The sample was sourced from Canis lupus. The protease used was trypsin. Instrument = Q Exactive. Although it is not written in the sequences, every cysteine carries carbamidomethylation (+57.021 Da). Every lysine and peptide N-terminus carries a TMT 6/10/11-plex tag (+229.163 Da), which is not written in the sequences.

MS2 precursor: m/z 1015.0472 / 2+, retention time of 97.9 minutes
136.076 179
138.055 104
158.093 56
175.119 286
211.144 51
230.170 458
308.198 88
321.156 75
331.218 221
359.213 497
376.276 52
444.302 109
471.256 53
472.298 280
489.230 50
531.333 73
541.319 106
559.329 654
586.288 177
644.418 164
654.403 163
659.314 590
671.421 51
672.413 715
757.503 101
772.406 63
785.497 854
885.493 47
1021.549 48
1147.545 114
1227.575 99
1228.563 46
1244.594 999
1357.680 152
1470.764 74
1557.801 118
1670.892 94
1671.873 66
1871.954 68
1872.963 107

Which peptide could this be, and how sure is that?
ELSLLPPLYDYSAYR
P(correct): 0.99

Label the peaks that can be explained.
y10 1244.594
b5 785.497
b4 672.413
b3 559.329
y5 659.314
b1 359.213
intact tag 230.170
y1 175.119
b2 472.298
a1 331.218
imm(Y) 136.076
internal-PPLYD 586.288
a4 644.418
b4-H2O 654.403
y11 1357.680
y13 1557.801
y9 1147.545
a2 444.302
b3-H2O 541.319
a5 757.503
y10-NH3 1227.575
y14 1670.892
internal-LPP 308.198
y2-NH3 321.156
y12 1470.764
a3 531.333
y1-NH3 158.093
internal-LP 211.144

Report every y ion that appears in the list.
y1, y5, y9, y10, y11, y12, y13 and y14.